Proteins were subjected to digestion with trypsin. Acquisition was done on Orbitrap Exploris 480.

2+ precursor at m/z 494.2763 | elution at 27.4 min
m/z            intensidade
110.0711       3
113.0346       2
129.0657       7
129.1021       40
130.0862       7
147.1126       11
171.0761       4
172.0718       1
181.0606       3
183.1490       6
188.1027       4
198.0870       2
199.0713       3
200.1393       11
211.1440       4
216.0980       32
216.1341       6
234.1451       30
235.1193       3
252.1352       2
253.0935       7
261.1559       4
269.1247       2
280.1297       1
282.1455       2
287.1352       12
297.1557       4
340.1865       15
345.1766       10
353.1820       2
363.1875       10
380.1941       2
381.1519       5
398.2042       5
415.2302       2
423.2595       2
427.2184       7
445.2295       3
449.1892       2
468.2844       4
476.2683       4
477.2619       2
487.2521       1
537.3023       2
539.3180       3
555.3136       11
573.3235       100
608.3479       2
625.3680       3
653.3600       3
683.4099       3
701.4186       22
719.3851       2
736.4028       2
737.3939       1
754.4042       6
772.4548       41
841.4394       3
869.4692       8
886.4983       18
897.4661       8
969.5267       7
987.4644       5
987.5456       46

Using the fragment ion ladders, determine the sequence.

The 2+ precursor ion, m/z 494.2763, has neutral mass 986.538 Da.

y series from the C-terminal end, starting value H2O + H+ (19.018):
y1 147.1126: +128.0948 = K
y2 234.1451: +87.0325 = S
y3 363.1875: +129.0424 = E
y4 476.2683: +113.0808 = L/I
y5 573.3235: +97.0552 = P
y6 701.4186: +128.0951 = K
y7 772.4548: +71.0362 = A
y8 886.4983: +114.0435 = N
From: last y ion; to: whole peptide (MH+); difference: 101.05 = T

The b-ion series, read from the N-terminus, with a start of 1.007 (one proton):
b2 216.0980: +215.0907 = a gap that fits N + T, or Q + S (order open)
b3 287.1352: +71.0372 = A
b4 415.2302: +128.0950 = K
b6 625.3680: +210.1378 = a gap that fits L/I + P (order open)
b7 754.4042: +129.0362 = E
b8 841.4394: +87.0352 = S
End of the b ladder to MH+ - H2O: 128.10 = K

Peptide: TNAKPIESK | calculated mass: 986.540 Da. These steps cannot tell L from I.

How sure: 99%
Marked peaks: y1-H2O = 129.1021, y1-NH3 = 130.0862, y1 = 147.1126, PI-CO internal = 183.1490, a2 = 188.1027, b2-H2O = 198.0870, b2-NH3 = 199.0713, AK internal = 200.1393, PI internal = 211.1440, b2 = 216.0980, y2-H2O = 216.1341, y2 = 234.1451, b3-H2O = 269.1247, b3 = 287.1352, PIE internal = 340.1865, y3-H2O = 345.1766, y3 = 363.1875, b4-NH3 = 398.2042, b4 = 415.2302, PIES internal = 427.2184, KPIE internal = 468.2844, y4 = 476.2683, y5-H2O = 555.3136, y5 = 573.3235, b6 = 625.3680, y6-H2O = 683.4099, y6 = 701.4186, b7-H2O = 736.4028, b7 = 754.4042, y7 = 772.4548, b8 = 841.4394, y8-NH3 = 869.4692, y8 = 886.4983, prec = 987.5456